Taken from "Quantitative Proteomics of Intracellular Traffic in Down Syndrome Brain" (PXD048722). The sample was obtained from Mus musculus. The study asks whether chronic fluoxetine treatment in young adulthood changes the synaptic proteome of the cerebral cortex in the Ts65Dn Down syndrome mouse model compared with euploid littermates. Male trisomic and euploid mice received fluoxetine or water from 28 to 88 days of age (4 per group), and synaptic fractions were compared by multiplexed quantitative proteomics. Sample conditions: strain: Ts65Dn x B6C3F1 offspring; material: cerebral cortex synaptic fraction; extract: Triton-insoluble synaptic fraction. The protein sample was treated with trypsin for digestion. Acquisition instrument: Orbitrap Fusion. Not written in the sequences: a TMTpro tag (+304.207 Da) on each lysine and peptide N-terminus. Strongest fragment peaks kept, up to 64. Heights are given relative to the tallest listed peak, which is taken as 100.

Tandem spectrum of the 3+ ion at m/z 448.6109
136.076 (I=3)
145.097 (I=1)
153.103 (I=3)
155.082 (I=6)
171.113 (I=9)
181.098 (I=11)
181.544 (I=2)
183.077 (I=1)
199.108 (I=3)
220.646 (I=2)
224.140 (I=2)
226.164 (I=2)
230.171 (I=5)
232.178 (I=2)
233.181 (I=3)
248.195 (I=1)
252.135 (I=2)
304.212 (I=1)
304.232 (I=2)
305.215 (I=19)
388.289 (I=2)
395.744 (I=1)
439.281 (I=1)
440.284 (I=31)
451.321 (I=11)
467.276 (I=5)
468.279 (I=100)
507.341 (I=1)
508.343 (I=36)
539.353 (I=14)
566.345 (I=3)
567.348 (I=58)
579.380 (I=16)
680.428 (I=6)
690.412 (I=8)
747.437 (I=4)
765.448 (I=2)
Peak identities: y1 +K (451.321), y1^2 (226.164), y2 +G (508.343), y3 +A (579.380), y4 +T (680.428), b1 +Y (468.279), b2 +V (567.348), b4 +PT (765.448), b4-H2O (747.437), a1 (440.284), a2 (539.353), int(PT-CO) (171.113), int(PT-H2O) (181.098), int(PT) (199.108), imm(Y) (136.076), whole tag (305.215)
Suggested sequence: YVPTAGK
Confidence: near certain
Molecular formula: C50[13C]14H104N10[15N]4O16; Calculated mass: 1342.8106 Da; Error: +0.2 ppm; Share of listed intensity explained: 85%; Bonds covered: 6 of 6; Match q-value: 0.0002; Observed mass: 1342.811 Da; Residues whose order the peaks leave open: none